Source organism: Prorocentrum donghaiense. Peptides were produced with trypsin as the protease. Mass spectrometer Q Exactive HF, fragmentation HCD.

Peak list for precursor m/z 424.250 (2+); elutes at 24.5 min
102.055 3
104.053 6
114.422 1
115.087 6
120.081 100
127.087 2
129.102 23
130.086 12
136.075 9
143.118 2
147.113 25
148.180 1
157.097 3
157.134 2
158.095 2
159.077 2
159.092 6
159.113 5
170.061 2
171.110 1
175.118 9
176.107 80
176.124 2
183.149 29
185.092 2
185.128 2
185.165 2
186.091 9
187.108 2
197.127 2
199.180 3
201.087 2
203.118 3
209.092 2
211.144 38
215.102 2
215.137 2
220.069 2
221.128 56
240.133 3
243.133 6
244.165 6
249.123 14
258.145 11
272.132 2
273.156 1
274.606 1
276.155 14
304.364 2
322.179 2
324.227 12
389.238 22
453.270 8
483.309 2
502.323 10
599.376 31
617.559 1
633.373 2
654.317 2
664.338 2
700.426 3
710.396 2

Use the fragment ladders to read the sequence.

Precursor: m/z 424.250; charge: 2+; neutral mass: 846.485 Da.

The y-ion series, read from the C-terminus, with a start of 19.018 (water plus a proton):
y1 147.113: +128.095 = K
y2 276.155: +129.042 = E
y3 389.238: +113.083 = L/I
y4 502.323: +113.085 = L/I
y5 599.376: +97.053 = P
y6 700.426: +101.050 = T
Last y ion to MH+: 147.07 = F

Match: FTPIIEK, calculated mass 846.485 Da. Caveat: nothing in these steps tells L from I.

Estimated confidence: 0.99
Ion assignments:
immonium E 102.055
immonium F 120.081
y1-H2O 129.102
y1-NH3 130.086
y1 147.113
internal PI-CO 183.149
internal PI 211.144
internal IE-CO 215.137
a2 221.128
internal IE 243.133
b2 249.123
y2-H2O 258.145
y2 276.155
internal PII 324.227
y3 389.238
internal PIIE 453.270
y4 502.323
y5 599.376
y6 700.426